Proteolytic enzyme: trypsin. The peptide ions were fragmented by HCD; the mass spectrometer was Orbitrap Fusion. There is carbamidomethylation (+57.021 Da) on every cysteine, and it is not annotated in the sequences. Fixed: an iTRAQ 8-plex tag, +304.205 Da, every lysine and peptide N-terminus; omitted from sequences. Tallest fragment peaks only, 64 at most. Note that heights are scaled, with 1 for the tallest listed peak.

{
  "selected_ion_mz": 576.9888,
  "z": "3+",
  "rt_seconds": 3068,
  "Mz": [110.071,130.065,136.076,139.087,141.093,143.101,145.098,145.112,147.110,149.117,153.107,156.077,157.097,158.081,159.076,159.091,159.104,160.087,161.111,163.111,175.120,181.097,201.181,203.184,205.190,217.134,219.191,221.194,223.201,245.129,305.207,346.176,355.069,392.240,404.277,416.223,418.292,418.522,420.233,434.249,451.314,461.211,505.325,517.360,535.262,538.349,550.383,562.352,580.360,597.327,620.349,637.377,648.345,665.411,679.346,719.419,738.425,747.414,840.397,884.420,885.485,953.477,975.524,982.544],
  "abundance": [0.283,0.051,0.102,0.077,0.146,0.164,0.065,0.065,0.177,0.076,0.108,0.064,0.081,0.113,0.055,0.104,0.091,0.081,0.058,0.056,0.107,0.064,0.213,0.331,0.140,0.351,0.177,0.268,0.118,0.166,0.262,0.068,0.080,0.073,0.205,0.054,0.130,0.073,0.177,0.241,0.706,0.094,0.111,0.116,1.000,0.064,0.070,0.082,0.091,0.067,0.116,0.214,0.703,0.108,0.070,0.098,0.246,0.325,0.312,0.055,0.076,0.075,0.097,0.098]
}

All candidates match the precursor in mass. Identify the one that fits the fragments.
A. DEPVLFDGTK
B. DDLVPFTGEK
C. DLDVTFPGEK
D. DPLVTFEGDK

The answer is DDLVPFTGEK, option B. Looking at matched b and y ions, we get 2 for A, 10 for B, 7 for C and 2 for D.

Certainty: confident
Assigned peaks: y1 451.314 | y2 580.360 | y3 637.377 | y4 738.425 | y5 885.485 | y6 982.544 | b1 420.233 | b2 535.262 | b3 648.345 | b4 747.414 | y2-18 562.352 | y5-18(2+) 434.249 | a1 392.240 | a3 620.349 | a4 719.419 | int(TG) 159.076 | int(PF-28) 217.134 | int(PF) 245.129 | int(PFT) 346.176